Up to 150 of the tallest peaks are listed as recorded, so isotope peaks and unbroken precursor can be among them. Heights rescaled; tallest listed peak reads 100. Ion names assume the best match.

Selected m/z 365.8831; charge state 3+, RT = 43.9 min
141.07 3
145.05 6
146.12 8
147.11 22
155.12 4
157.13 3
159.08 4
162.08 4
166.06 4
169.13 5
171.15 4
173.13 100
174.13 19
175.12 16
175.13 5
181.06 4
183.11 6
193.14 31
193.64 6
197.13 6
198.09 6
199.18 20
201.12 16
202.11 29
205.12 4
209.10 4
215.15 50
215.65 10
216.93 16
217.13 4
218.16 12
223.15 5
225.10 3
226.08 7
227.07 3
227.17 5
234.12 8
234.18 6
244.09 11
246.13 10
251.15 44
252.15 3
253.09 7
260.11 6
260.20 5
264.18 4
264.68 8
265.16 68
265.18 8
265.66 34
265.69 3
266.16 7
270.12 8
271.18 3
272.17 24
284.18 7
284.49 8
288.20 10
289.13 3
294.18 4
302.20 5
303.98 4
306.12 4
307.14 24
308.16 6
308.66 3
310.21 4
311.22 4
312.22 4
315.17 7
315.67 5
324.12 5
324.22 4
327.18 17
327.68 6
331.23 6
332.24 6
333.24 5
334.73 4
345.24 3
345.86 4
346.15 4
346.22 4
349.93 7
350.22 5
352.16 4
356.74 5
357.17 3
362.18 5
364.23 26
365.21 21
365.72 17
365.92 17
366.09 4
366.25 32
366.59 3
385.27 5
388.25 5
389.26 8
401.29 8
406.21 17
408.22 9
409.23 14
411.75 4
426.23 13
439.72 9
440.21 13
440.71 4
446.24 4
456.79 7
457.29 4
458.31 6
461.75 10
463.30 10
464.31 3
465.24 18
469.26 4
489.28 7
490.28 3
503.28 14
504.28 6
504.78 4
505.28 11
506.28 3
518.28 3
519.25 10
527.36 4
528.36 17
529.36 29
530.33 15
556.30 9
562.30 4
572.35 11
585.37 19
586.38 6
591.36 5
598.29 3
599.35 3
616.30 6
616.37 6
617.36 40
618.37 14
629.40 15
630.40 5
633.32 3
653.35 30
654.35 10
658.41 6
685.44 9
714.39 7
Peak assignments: 147.11 [y1]; 307.14 [y2]; 406.21 [y3]; 505.28 [y4]; 251.15 [b2]; 364.23 [b3]; 463.30 [b4]; 591.36 [b5]; 289.13 [y2-H2O]; 308.66 [y5-NH3^2]; 346.22 [b3-H2O]; 223.15 [a2]; 252.15 [b2 M+1]; 464.31 [b4 M+1]; 506.28 [y4 M+1]
ID: LHIVQVVC(+57.02)K, 0.90
Mods: carbamidomethylation on C8 | Molecular formula: C49H86N14O12S | Error: +0.4 ppm | Intensity explained: 12% | Bonds covered: 7 of 8
Further peaks fit a co-eluting peptide: SADHLNGLLR/3 at m/z 365.87, with 159.08 [b2]; 175.12 [y1]; 288.20 [y2]; 401.29 [y3]; 458.31 [y4]; 572.35 [y5]; 685.44 [y6]

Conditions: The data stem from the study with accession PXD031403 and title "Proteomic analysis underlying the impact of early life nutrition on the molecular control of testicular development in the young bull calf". Biological source: Bos taurus. The digesting enzyme was trypsin. MS2 spectra: HCD, acquired on Q Exactive.